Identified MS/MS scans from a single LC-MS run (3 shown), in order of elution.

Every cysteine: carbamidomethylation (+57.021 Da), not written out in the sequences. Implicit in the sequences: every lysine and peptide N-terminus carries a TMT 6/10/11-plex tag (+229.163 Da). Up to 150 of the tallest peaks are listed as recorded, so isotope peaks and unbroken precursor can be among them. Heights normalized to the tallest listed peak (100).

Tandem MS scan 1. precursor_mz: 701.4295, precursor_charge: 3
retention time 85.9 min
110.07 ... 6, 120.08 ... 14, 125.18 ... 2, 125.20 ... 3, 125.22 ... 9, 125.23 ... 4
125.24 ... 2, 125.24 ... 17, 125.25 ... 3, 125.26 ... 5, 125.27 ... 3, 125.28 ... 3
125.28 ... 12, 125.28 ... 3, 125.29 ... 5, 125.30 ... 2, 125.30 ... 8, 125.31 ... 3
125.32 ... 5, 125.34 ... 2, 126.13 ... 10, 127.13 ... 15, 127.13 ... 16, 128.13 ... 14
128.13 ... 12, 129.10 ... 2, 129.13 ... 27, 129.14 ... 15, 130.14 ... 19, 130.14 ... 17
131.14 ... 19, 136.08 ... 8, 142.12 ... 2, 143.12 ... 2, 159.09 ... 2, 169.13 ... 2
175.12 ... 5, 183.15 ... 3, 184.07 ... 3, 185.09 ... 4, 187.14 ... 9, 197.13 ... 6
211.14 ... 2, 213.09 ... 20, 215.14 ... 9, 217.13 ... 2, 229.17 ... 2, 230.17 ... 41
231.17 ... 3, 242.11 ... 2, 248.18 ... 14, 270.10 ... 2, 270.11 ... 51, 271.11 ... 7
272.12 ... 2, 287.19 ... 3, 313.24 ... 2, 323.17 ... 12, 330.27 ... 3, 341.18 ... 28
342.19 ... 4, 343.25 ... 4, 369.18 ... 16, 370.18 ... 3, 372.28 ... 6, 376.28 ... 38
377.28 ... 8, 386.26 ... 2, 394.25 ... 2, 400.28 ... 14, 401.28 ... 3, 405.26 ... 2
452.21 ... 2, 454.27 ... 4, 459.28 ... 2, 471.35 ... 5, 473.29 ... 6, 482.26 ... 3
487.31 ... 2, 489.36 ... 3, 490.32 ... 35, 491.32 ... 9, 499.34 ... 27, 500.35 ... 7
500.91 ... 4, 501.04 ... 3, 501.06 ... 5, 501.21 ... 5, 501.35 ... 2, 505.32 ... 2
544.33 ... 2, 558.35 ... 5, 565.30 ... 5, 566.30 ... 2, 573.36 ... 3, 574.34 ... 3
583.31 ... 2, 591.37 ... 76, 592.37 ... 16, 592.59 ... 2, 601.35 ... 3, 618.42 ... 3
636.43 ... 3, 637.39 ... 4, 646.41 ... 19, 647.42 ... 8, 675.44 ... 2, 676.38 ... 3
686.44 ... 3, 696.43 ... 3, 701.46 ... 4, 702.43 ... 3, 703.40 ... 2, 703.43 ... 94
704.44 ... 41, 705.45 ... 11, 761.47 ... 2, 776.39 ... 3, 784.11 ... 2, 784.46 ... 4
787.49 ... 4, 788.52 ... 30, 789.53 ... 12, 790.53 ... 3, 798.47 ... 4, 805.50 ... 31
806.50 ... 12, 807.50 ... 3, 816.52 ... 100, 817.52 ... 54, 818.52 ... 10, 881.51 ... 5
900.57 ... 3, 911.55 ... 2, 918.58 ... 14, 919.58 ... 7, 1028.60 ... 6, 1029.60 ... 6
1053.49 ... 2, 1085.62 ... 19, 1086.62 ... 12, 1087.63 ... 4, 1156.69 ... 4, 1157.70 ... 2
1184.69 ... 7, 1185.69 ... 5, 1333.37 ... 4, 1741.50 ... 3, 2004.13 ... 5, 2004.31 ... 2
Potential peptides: {"GLVFGIPDGVLTLTNK": "90%"}
Elemental formula: C92[13C]8H166N20[15N]2O26 | Monoisotopic mass: 2101.2553 Da
Ions assigned: 120.08 immonium F, 126.13 tag reporter, 127.13 tag reporter, 127.13 tag reporter, 128.13 tag reporter, 128.13 tag reporter, 129.13 tag reporter, 129.14 tag reporter, 130.14 tag reporter, 130.14 tag reporter, 131.14 tag reporter, 183.15 int(IP-CO), 185.09 int(PD-CO), 187.14 int(LT-CO), 197.13 int(LT-H2O), 211.14 int(IP), 213.09 int(PD), 215.14 int(LT), 230.17 whole tag, 231.17 whole tag 13C, 270.11 int(PDG), 271.11 int(PDG) 13C, 272.12 int(DGV), 287.19 b1, 369.18 int(PDGV), 370.18 int(PDGV) 13C, 372.28 a2, 376.28 y1, 377.28 y1 13C, 394.25 y5-H2O²⁺, 400.28 b2, 401.28 b2 13C, 471.35 a3, 473.29 y2-NH3, 482.26 int(PDGVL), 490.32 y2, 491.32 y2 13C, 499.34 b3, 500.35 b3 13C, 573.36 y3-H2O, 574.34 y3-NH3, 583.31 int(PDGVLT), 591.37 y3, 592.37 y3 13C, 618.42 a4, 646.41 b4, 647.42 b4 13C, 675.44 a5, 686.44 y4-H2O, 703.43 b5, 704.44 b5 13C, 787.49 y5-H2O, 788.52 a6, 789.53 a6 13C, 790.53 a6 13C2, 805.50 y5, 806.50 y5 13C, 807.50 y5 13C2, 816.52 b6, 817.52 b6 13C, 818.52 b6 13C2, 900.57 y6-H2O, 918.58 y6, 919.58 y6 13C, 1028.60 b8, 1029.60 b8 13C, 1085.62 b9, 1086.62 b9 13C, 1087.63 b9 13C2, 1156.69 a10, 1157.70 a10 13C, 1184.69 b10, 1185.69 b10 13C

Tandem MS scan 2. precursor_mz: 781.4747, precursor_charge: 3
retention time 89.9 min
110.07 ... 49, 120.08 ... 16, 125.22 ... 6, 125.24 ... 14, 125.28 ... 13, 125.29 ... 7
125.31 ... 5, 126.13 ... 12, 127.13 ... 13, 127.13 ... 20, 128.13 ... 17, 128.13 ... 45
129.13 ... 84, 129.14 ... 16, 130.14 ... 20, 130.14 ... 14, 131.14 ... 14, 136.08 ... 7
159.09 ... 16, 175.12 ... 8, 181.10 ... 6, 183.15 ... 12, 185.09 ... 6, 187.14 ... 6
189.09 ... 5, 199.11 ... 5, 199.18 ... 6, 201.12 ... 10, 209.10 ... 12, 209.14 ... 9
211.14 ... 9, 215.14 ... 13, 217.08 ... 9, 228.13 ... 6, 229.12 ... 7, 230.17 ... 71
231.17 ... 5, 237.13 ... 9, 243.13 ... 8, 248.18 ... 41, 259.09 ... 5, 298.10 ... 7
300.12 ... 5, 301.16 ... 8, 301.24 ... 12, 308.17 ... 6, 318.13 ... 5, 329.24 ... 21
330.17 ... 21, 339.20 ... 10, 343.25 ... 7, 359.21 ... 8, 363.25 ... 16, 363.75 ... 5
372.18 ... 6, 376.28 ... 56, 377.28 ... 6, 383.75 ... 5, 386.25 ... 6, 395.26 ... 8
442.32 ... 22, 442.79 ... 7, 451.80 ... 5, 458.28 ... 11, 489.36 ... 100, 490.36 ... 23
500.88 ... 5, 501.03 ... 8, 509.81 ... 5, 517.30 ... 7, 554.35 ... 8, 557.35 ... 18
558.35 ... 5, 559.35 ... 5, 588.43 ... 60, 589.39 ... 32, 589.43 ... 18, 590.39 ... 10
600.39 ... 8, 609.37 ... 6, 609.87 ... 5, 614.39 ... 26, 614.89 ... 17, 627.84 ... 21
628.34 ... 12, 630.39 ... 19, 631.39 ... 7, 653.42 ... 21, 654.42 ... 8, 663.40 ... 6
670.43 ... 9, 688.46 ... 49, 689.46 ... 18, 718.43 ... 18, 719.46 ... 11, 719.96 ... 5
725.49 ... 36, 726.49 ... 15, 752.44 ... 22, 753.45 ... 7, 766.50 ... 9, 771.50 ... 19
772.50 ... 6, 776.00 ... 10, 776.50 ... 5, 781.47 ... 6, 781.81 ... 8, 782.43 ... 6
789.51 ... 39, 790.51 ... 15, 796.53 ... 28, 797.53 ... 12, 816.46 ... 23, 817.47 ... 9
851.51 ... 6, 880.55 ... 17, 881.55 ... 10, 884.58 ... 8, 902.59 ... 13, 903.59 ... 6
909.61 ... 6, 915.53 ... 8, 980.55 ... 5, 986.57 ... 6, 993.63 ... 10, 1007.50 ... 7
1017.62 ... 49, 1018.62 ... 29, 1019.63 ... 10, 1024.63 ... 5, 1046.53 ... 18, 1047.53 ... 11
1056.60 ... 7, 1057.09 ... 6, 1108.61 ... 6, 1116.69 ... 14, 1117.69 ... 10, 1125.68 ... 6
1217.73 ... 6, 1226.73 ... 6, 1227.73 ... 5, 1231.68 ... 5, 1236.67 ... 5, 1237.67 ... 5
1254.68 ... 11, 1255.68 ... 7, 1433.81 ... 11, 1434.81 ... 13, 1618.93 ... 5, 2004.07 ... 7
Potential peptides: {"VLFVTIDVTTDIAHVLK": "99%"}
Elemental formula: C104[13C]8H186N22[15N]2O29 | Monoisotopic mass: 2341.4027 Da | From protein: Protein disulfide-isomerase (A0A8C4ZMX3) | Protein positions: 337-353 | Protein's organism: Gadus morhua
Ions assigned: 110.07 immonium H, 120.08 immonium F, 126.13 tag reporter, 127.13 tag reporter, 127.13 tag reporter, 128.13 tag reporter, 128.13 tag reporter, 129.13 tag reporter, 129.14 tag reporter, 130.14 tag reporter, 130.14 tag reporter, 131.14 tag reporter, 187.14 int(TI-CO), 189.09 int(TD-CO), 201.12 int(VT), 209.10 int(AH), 209.14 int(HV-CO), 215.14 int(TI), 217.08 int(TD), 229.12 int(ID), 230.17 whole tag, 231.17 whole tag 13C, 237.13 int(HV), 300.12 int(TTD-H2O), 301.24 a1, 308.17 int(AHV), 318.13 int(TTD), 329.24 b1, 330.17 int(TID), 363.25 y4²⁺, 363.75 y4²⁺ 13C, 376.28 y1, 377.28 y1 13C, 442.32 b2, 489.36 y2, 490.36 y2 13C, 588.43 y3, 589.39 b3, 589.43 y3 13C, 590.39 b3 13C, 663.40 y10²⁺, 688.46 b4, 689.46 b4 13C, 725.49 y4, 726.49 y4 13C, 771.50 b5-H2O, 772.50 b5-H2O 13C, 781.47 prec³⁺, 781.81 prec³⁺ 13C, 789.51 b5, 790.51 b5 13C, 796.53 y5, 797.53 y5 13C, 884.58 b6-H2O, 902.59 b6, 903.59 b6 13C, 909.61 y6, 1017.62 b7, 1018.62 b7 13C, 1019.63 b7 13C2, 1024.63 y7, 1116.69 b8, 1117.69 b8 13C, 1125.68 y8, 1217.73 b9, 1226.73 y9, 1227.73 y9 13C, 1433.81 b11, 1434.81 b11 13C

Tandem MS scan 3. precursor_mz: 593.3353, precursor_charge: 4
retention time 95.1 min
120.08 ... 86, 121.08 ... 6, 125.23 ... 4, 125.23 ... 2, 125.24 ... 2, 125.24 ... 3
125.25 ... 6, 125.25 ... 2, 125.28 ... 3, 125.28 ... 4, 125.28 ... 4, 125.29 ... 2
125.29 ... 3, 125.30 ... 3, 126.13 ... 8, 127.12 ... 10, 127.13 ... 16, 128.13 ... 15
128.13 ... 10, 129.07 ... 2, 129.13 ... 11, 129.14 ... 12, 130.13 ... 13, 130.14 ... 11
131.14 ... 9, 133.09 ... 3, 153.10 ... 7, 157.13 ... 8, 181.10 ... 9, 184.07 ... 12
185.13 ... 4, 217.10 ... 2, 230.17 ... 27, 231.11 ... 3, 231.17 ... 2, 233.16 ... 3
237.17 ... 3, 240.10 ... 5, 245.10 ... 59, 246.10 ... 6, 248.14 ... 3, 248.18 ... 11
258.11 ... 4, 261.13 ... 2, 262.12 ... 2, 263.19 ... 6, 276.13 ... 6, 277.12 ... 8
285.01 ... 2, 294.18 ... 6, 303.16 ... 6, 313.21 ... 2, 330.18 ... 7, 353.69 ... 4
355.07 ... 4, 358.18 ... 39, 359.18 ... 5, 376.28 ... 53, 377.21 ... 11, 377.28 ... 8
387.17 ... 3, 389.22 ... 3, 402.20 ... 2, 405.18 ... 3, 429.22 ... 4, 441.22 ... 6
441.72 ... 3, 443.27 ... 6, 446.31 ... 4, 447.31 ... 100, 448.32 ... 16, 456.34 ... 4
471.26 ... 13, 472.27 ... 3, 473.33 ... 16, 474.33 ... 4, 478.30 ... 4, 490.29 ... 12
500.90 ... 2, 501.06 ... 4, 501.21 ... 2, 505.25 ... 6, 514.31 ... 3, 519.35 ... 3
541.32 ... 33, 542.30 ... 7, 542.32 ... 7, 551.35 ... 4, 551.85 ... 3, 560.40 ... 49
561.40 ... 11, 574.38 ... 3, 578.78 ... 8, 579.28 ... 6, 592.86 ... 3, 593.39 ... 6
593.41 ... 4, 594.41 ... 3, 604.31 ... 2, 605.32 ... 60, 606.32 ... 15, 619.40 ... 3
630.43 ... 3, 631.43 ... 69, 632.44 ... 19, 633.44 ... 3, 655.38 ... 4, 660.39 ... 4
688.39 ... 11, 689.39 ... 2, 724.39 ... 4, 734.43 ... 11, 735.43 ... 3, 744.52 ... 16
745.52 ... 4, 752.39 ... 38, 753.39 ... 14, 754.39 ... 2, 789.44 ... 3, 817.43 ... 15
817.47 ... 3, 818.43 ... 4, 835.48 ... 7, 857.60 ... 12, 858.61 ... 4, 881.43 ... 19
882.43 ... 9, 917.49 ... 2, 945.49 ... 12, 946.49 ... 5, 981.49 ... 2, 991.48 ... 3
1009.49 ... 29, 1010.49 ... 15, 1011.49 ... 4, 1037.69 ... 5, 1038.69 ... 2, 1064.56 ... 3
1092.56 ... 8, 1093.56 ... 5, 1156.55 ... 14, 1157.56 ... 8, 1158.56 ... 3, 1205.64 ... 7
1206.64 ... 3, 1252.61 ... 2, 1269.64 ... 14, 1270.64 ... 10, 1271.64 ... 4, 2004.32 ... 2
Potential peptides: {"M(ox)LDFEQFLPM(ox)LLAIAK": "99%"}
Elemental formula: C105[13C]8H182N20[15N]2O28S2 | Monoisotopic mass: 2369.3144 Da
Ions assigned: 120.08 immonium F, 121.08 immonium F 13C, 126.13 tag reporter, 127.12 tag reporter, 127.13 tag reporter, 128.13 tag reporter, 128.13 tag reporter, 129.13 tag reporter, 129.14 tag reporter, 130.13 tag reporter, 130.14 tag reporter, 131.14 tag reporter, 157.13 int(LA-CO), 185.13 int(LA), 217.10 int(PM(ox)-CO), 230.17 whole tag, 231.17 whole tag 13C, 240.10 int(EQ-H2O), 245.10 int(PM(ox)), 246.10 int(PM(ox)) 13C, 248.14 int(QF-CO), 258.11 int(EQ), 261.13 int(M(ox)L), 276.13 int(QF), 277.12 int(FE), 358.18 int(LPM(ox)), 359.18 int(LPM(ox)) 13C, 376.28 y1, 377.21 b1, 377.28 y1 13C, 387.17 int(FEQ-H2O), 389.22 int(QFL), 405.18 int(FEQ), 447.31 y2, 448.32 y2 13C, 471.26 int(LPM(ox)L), 472.27 int(LPM(ox)L) 13C, 490.29 b2, 505.25 int(FLPM(ox)), 519.35 y8-CH4SO²⁺, 541.32 b3-CH4SO, 542.30 int(PM(ox)LLA), 542.32 b3-CH4SO 13C, 551.35 y8²⁺, 551.85 y8²⁺ 13C, 560.40 y3, 561.40 y3 13C, 605.32 b3, 606.32 b3 13C, 631.43 y4, 632.44 y4 13C, 633.44 y4 13C2, 655.38 int(PM(ox)LLAI), 688.39 b4-CH4SO, 689.39 b4-CH4SO 13C, 724.39 a4, 744.52 y5, 745.52 y5 13C, 752.39 b4, 753.39 b4 13C, 754.39 b4 13C2, 817.43 b5-CH4SO, 818.43 b5-CH4SO 13C, 857.60 y6, 858.61 y6 13C, 881.43 b5, 882.43 b5 13C, 945.49 b6-CH4SO, 946.49 b6-CH4SO 13C, 981.49 a6, 991.48 b6-H2O, 1009.49 b6, 1010.49 b6 13C, 1011.49 b6 13C2, 1037.69 y8-CH4SO, 1038.69 y8-CH4SO 13C, 1092.56 b7-CH4SO, 1093.56 b7-CH4SO 13C, 1156.55 b7, 1157.56 b7 13C, 1158.56 b7 13C2, 1205.64 b8-CH4SO, 1206.64 b8-CH4SO 13C, 1252.61 b8-NH3, 1269.64 b8, 1270.64 b8 13C, 1271.64 b8 13C2

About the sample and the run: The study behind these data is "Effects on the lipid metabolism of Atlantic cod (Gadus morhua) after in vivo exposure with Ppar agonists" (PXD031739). Sample origin: Gadus morhua. Liver lysed in urea, trypsin digested, TMT 10-plex labelled, high-pH reversed-phase fractionated into 8 fractions, 2-hour nano-LC gradient, Q Exactive HF. Recorded for this sample: material: liver. For digestion, trypsin was used. The spectra were recorded with HCD fragmentation.